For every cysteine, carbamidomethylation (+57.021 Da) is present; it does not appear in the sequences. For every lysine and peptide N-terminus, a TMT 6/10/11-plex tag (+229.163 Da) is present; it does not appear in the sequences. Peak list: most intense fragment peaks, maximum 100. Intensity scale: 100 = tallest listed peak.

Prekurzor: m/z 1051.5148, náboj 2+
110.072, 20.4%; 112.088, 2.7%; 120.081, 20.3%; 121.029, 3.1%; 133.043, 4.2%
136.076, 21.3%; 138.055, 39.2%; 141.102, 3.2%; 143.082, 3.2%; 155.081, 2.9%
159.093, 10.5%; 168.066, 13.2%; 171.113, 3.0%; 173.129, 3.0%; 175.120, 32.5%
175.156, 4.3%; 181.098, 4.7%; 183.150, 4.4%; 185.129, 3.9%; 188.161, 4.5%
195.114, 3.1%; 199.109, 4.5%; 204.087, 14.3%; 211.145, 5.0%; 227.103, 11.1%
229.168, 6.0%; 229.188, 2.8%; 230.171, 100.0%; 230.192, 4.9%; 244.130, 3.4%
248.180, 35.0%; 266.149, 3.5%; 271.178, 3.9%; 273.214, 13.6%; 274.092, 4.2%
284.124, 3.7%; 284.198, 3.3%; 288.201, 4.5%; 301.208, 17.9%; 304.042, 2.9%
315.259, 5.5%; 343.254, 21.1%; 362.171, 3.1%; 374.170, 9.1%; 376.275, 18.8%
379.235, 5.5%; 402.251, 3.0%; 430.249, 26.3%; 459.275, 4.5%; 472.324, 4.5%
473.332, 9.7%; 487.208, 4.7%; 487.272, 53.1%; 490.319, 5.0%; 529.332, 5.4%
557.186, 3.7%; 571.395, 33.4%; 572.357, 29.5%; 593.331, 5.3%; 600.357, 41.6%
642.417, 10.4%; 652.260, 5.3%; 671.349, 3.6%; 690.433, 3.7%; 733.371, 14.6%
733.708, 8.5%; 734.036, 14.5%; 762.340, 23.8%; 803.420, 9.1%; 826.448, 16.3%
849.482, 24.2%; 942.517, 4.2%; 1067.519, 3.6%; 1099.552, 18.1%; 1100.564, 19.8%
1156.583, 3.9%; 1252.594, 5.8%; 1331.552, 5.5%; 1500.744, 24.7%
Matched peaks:
imm R-NH3: 112.088
imm C(cam): 133.043
imm W: 159.093
y1: 175.120
tag ion: 230.171
y2-NH3: 271.178
y2: 288.201
a1: 315.259
b1: 343.254
b2: 529.332
b3: 642.417
y6: 762.340
b6: 942.517
y11: 1331.552
b10: 1500.744
Top hit: LWLEGNPWDCGCPLR (99%)
Calculated monoisotopic mass: 2101.0076 Da
Error: +3.5 ppm
Explained intensity: 27%
Cleavages seen: 9 of 14
Protein's organism: Felis catus
Neutral mass: 2101.015 Da
Order not shown by the fragments: G5-N6, P7-D9, G11-P13

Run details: Species of origin: Felis catus. The study looks for serum protein biomarkers of feline primary cardiomyopathy with congestive heart failure. Serum from cats with cardiomyopathy and congestive heart failure, cats with asymptomatic cardiomyopathy and healthy cats was compared by TMT-based quantitative proteomics. Each run is a TMT sixplex pool of five samples plus a pooled internal standard. Serum proteins reduced (DTT), alkylated (IAA), acetone-precipitated, trypsin-digested, TMT sixplex labelled with pooled internal standard (126); nanoLC C18 120 min gradient on Q Exactive Plus, positive DDA Top8, HCD. Recorded for this sample: material: serum. Protease: trypsin.